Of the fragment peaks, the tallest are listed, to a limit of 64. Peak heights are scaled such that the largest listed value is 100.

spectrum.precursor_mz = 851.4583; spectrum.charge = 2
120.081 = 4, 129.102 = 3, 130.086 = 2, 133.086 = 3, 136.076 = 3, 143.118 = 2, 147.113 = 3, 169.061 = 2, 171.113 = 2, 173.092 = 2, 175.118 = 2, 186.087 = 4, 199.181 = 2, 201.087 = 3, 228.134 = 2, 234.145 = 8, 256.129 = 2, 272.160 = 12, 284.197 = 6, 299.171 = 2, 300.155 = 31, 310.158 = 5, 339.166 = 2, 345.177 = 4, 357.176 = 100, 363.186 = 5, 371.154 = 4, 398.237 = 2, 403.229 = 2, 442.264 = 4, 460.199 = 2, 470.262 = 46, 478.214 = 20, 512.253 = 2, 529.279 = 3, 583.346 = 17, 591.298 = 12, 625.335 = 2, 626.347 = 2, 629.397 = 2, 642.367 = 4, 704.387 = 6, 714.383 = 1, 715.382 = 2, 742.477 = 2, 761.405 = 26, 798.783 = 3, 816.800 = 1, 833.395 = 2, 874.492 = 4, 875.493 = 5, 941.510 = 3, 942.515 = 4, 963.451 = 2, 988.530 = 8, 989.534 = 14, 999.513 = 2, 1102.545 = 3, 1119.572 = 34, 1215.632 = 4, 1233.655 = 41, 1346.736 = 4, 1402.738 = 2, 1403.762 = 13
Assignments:
m/z 147.113: y1+ +K
m/z 234.145: y2+ +S
m/z 363.186: y3+ +E
m/z 478.214: y4+ +D
m/z 591.298: y5+ +I
m/z 704.387: y6+ +L
m/z 761.405: y7+ +G
m/z 874.492: y8+ +L
m/z 988.530: y9+ +N
m/z 1119.572: y10+ +M
m/z 300.155: b3+ +(fo)-SAI
m/z 357.176: b4+ +G
m/z 470.262: b5+ +I
m/z 583.346: b6+ +L
m/z 714.383: b7+ +M
m/z 941.510: b9+ +NL
m/z 129.102: y1-H2O+
m/z 130.086: y1-NH3+
m/z 345.177: y3-H2O+
m/z 460.199: y4-H2O+
m/z 1102.545: y10-NH3+
m/z 1215.632: y11-NH3+
m/z 169.061: b2-H2O+
m/z 339.166: b4-H2O+
m/z 272.160: a3+
m/z 442.264: a5+
m/z 143.118: IG-CO internal
m/z 171.113: IG internal
m/z 228.134: NL internal
m/z 284.197: IGI internal
m/z 398.237: NLGL internal
Peptide: (fo)-SAIGILMNLGLIDESK (90%)
Chemical formula: C74H128N18O25S; Monoisotopic mass: 1700.9019 Da; Precursor error: +0.1 ppm; Intensity explained: 72%; Cleavages seen: 13 of 15; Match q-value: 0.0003; Observed mass: 1700.902 Da

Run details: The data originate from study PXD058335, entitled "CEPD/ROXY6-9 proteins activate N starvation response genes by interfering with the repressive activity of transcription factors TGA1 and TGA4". Species sampled: Arabidopsis thaliana. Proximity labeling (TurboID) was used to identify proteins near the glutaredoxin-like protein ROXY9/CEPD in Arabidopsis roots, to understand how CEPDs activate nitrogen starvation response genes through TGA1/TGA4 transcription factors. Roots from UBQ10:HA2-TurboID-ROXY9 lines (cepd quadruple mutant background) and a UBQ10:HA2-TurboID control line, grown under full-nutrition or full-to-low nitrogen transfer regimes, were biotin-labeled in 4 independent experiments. Experimental condition: strain: Col-0; material: root; treatment: biotin 150 µM, 1 h; extract: streptavidin pull-down of biotinylated proteins. Cleavage enzyme: trypsin. Instrument used: Q Exactive HF. Fragment peaks have been charge-reduced to 1+ wherever their charge could be determined.